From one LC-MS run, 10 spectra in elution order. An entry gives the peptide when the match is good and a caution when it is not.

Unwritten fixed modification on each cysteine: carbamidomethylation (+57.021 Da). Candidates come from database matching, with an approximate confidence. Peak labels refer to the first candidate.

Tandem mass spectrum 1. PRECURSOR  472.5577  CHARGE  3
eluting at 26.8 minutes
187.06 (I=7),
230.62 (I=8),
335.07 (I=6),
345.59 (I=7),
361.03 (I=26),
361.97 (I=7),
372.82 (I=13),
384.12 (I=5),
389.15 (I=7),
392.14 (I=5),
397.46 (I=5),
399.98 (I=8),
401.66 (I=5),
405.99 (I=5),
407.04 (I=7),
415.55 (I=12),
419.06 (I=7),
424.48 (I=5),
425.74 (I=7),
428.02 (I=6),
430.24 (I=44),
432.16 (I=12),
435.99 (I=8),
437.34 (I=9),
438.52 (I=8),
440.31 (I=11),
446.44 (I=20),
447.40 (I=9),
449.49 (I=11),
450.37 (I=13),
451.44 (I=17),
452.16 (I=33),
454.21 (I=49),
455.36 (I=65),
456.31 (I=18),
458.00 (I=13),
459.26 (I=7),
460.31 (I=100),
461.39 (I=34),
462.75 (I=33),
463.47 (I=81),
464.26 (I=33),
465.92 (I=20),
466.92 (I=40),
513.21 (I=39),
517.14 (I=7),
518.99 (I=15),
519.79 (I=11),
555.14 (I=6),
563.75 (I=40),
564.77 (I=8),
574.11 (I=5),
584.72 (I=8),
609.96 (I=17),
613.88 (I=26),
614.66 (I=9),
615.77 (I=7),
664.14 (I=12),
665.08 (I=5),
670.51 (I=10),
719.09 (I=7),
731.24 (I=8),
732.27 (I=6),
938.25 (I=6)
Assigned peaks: nothing assigned
Match: no peptide assigned

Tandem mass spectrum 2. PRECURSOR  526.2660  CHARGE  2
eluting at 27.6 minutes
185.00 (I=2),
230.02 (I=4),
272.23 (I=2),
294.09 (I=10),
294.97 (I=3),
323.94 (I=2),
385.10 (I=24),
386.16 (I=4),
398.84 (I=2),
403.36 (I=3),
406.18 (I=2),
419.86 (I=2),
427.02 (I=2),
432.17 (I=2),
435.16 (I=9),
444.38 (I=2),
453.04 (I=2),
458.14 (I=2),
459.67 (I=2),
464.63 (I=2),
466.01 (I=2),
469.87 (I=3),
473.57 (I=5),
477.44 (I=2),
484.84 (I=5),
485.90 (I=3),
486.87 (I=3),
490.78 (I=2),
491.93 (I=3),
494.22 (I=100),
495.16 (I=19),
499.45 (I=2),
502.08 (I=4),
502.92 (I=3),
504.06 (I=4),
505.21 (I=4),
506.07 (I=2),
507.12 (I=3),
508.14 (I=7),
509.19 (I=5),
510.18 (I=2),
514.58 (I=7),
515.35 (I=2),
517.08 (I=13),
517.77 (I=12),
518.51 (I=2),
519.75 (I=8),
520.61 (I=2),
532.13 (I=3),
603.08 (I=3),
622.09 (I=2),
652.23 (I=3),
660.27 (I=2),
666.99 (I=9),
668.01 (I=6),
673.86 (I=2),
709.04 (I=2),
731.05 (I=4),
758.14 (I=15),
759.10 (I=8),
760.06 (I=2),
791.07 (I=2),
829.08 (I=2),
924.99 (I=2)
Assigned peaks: nothing assigned
Match: unassigned

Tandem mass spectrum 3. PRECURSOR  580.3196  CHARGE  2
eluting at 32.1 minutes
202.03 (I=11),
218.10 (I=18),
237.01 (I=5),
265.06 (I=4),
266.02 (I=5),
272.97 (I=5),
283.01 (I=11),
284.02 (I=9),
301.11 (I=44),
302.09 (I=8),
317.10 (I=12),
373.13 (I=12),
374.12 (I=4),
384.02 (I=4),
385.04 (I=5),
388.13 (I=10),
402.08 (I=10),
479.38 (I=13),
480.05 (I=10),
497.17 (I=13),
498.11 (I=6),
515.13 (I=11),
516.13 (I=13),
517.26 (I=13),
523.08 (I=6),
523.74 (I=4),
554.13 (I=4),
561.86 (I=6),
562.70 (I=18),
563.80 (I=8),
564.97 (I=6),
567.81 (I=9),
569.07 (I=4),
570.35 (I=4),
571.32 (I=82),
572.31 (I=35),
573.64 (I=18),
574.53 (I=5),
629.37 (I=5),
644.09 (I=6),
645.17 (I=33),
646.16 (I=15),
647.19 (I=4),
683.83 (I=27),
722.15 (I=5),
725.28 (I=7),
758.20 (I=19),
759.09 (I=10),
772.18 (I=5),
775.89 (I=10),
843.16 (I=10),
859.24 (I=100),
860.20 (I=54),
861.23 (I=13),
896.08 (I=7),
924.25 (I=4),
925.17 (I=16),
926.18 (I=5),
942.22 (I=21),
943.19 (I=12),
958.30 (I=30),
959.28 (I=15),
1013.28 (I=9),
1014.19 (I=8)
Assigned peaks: 272.97 -> a3, 283.01 -> b3-H2O, 301.11 -> b3, 388.13 -> y3, 515.13 -> b5, 516.13 -> y4, 571.32 -> precursor-H2O^2+, 644.09 -> b6, 645.17 -> y5, 646.16 -> y5 13C, 772.18 -> b7, 859.24 -> y7, 860.20 -> y7 13C, 1013.28 -> b9
Match: GENVDEKIKK - 35% / LSSIENQGLAK - 10%

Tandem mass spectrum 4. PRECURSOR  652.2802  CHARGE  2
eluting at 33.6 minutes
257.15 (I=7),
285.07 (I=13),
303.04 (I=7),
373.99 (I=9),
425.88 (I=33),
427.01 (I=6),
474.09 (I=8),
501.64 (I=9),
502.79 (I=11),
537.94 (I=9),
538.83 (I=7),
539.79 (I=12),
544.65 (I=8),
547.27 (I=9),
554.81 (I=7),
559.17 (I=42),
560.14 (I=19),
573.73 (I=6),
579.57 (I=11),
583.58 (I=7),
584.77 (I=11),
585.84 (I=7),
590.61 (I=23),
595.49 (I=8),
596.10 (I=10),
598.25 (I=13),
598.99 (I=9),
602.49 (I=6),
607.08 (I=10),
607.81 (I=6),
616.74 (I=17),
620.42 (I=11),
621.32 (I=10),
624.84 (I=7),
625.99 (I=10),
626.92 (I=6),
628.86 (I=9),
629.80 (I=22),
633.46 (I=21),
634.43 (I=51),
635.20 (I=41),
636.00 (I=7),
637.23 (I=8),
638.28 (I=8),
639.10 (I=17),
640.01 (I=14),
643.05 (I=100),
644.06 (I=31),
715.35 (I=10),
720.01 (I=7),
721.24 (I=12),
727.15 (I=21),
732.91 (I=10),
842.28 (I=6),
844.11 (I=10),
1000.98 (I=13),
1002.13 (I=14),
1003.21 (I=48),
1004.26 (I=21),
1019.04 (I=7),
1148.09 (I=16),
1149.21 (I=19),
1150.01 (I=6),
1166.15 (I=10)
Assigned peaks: 303.04 -> y2, 373.99 -> y3, 502.79 -> y4, 554.81 -> b4-H2O, 583.58 -> y9^2+, 643.05 -> precursor-H2O^2+, 1000.98 -> b8, 1002.13 -> y8-NH3, 1019.04 -> y8, 1148.09 -> b9, 1149.21 -> y9-NH3, 1166.15 -> y9
Match: HFCQEVEAFH - 75%

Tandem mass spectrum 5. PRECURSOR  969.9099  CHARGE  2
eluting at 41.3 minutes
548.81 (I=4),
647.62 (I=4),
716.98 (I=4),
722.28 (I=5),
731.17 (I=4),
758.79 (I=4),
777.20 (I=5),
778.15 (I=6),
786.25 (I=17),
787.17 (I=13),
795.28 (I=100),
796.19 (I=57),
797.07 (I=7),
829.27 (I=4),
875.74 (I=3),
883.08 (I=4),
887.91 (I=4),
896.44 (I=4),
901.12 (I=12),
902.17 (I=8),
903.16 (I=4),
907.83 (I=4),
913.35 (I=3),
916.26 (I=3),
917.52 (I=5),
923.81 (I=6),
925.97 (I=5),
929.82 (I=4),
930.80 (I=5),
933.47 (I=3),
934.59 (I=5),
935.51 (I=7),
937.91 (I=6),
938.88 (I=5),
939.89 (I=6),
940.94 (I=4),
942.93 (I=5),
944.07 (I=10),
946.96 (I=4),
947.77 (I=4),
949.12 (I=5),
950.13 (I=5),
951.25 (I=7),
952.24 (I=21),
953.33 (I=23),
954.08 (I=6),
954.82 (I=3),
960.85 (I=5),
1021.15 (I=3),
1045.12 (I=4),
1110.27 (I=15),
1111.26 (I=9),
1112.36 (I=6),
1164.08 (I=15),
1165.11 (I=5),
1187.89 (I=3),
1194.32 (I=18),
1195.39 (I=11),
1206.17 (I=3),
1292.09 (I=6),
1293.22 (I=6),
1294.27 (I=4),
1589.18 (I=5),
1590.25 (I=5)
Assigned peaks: nothing assigned
Match: not identified

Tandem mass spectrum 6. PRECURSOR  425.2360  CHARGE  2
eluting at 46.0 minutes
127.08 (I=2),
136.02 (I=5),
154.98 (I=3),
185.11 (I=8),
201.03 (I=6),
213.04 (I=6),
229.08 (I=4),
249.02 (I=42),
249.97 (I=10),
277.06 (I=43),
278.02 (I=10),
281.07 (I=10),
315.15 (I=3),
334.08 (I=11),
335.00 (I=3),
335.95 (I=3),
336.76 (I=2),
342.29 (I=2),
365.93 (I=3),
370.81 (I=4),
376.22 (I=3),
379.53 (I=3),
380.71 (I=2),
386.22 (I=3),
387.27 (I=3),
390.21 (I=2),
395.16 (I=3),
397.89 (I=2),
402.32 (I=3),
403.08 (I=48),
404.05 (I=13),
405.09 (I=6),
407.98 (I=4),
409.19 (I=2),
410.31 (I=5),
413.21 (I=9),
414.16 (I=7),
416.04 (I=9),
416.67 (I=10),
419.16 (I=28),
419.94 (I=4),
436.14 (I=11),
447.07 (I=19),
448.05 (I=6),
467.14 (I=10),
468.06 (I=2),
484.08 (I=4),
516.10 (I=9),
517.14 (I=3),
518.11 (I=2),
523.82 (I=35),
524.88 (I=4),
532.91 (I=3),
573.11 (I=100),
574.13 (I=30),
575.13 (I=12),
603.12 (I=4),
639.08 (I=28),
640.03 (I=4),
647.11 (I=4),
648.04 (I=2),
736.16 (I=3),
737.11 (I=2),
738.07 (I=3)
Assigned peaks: 136.02 -> imm. Y, 249.02 -> a2, 277.06 -> b2, 334.08 -> b3, 403.08 -> y3, 404.05 -> y3 13C, 416.04 -> precursor-H2O^2+, 419.16 -> a4, 447.07 -> b4, 448.05 -> b4 13C, 516.10 -> y4, 517.14 -> y4 13C, 573.11 -> y5, 574.13 -> y5 13C, 736.16 -> y6
Match: LYGLPMR - 40%

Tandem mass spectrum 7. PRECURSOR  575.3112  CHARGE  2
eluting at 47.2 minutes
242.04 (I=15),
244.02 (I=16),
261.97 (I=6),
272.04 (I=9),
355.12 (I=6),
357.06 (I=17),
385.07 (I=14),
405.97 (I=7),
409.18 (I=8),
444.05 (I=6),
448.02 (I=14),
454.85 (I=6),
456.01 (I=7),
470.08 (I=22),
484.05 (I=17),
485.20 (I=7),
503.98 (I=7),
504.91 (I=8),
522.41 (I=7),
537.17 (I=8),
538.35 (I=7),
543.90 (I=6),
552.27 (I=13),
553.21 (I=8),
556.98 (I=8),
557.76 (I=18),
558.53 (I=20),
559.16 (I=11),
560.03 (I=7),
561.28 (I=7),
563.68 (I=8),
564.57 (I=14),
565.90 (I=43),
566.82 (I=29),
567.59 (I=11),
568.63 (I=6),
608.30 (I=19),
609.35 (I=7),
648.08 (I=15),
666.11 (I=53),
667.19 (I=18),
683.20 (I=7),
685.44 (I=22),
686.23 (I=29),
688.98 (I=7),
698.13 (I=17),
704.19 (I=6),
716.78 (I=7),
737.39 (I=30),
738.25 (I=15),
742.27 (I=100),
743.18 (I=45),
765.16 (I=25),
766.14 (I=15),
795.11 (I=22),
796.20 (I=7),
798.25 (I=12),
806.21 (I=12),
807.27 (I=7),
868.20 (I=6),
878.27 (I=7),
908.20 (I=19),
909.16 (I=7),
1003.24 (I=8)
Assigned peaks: nothing assigned
Match: no reliable match

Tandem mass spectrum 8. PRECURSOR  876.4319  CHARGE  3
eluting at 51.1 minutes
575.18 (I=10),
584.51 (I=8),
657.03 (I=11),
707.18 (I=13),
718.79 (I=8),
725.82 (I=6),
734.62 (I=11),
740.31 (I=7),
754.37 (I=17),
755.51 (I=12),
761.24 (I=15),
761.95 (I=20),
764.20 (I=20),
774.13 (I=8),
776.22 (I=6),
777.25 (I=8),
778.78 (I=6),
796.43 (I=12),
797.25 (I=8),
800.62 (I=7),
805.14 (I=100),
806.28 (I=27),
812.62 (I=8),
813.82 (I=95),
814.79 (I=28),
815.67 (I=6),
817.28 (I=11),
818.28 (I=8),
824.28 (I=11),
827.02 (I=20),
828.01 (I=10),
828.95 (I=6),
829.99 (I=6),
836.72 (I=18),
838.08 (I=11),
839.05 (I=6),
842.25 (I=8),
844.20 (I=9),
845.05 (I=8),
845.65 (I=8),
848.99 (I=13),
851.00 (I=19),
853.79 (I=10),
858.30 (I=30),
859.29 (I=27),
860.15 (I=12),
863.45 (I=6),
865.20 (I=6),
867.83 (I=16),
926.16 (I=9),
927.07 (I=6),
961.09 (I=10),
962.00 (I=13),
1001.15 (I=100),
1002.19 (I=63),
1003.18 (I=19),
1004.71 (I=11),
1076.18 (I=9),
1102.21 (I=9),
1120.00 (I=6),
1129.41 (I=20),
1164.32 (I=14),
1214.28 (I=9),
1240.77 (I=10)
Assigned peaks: 575.18 -> y5, 796.43 -> b7-H2O, 805.14 -> b15-H2O^2+, 813.82 -> b15^2+, 836.72 -> y15^2+, 1001.15 -> y9, 1002.19 -> y9 13C
Match: QKENANEAAQVTENVPESIVEEAK - 50%

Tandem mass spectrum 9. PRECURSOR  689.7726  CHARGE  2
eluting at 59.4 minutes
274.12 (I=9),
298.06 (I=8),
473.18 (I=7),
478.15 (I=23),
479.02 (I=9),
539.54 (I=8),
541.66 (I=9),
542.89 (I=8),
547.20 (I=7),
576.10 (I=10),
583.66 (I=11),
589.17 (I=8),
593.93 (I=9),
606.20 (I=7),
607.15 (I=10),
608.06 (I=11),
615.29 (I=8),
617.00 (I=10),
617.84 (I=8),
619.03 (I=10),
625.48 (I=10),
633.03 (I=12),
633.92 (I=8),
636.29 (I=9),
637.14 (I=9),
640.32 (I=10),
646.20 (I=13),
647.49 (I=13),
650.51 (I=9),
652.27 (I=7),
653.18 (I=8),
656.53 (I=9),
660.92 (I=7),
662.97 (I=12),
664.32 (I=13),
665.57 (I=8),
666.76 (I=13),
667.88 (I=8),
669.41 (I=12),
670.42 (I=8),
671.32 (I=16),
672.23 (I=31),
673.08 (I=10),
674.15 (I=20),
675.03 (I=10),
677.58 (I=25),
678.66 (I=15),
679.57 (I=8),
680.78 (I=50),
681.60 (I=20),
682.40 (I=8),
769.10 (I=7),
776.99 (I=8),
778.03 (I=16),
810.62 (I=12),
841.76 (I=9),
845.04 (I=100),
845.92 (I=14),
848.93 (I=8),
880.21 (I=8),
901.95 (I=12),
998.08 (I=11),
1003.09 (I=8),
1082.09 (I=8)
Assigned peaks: nothing assigned
Match: unassigned

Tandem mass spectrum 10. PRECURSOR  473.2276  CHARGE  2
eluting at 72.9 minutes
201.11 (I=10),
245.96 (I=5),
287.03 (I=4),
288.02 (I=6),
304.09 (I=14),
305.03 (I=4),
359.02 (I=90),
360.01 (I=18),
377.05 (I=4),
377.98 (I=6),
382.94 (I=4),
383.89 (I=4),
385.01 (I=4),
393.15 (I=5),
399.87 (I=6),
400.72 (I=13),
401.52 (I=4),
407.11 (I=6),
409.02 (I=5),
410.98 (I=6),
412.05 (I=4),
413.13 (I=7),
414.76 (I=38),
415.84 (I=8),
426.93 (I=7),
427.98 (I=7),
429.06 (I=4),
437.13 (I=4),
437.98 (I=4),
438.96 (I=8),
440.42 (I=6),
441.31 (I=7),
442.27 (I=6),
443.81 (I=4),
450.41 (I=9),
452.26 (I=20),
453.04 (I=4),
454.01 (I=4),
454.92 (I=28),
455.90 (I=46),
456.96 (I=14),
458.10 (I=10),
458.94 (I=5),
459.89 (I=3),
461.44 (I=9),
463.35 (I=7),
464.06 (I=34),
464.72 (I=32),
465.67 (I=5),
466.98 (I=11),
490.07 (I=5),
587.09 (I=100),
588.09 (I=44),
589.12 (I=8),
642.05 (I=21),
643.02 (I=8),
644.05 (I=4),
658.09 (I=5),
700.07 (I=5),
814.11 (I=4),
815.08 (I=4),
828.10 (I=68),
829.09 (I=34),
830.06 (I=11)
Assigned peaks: 288.02 -> b3, 304.09 -> y2, 359.02 -> b4, 360.01 -> b4 13C, 455.90 -> b5, 456.96 -> b5 13C, 464.06 -> precursor-H2O^2+, 490.07 -> y3, 587.09 -> y4, 588.09 -> y4 13C, 642.05 -> b6, 643.02 -> b6 13C, 658.09 -> y5, 828.10 -> b7, 829.09 -> b7 13C
Match: TGEAPWWV - 65%

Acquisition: Untargeted LC-MS runs of samples labelled Opuntia (prickly pear cactus), in two groups coded E and EndoR that were acquired on different occasions. The proteins had been digested by trypsin. The experiment used CID for fragmentation. Fragment masses are of low resolution, good to about 0.5 m/z.